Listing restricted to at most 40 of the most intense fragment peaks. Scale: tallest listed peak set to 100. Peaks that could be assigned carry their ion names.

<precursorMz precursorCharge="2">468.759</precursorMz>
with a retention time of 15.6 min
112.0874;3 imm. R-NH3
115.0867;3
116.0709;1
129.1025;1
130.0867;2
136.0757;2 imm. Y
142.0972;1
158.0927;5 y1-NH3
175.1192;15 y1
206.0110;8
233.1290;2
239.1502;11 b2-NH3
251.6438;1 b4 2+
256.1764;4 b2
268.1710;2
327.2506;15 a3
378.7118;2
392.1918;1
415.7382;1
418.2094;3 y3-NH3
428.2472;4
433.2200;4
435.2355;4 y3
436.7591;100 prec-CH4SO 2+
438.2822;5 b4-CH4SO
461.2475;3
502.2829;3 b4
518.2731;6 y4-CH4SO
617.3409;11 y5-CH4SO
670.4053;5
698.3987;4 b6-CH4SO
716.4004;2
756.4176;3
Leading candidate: VRVM(ox)PYR
Estimated probability: 95%
Monoisotopic mass: 935.5011 Da; Matched intensity: 81%; Bonds covered: 3 of 6

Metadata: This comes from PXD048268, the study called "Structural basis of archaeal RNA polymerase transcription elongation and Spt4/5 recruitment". Source species: Pyrococcus furiosus. Structure-function study of archaeal RNA polymerase and Spt4/5 in Pyrococcus furiosus. Affinity purification-mass spectrometry compared His-tagged RNA polymerase (rpoD-tagged strain) pulldowns with a His-tag-only control strain to identify interacting proteins, four replicates each. Sample conditions: material: His-tag affinity eluate from cell lysate; genotype: His-tagged rpoD (RNA polymerase subunit D); treatment: pulldown bait: His-tagged RNA polymerase; time: 12 hours growth; medium: half-strength SME with yeast extract, peptone, pyruvate; setting: 95 °C, anaerobic. The protease here was trypsin. Instrument | Q Exactive HF.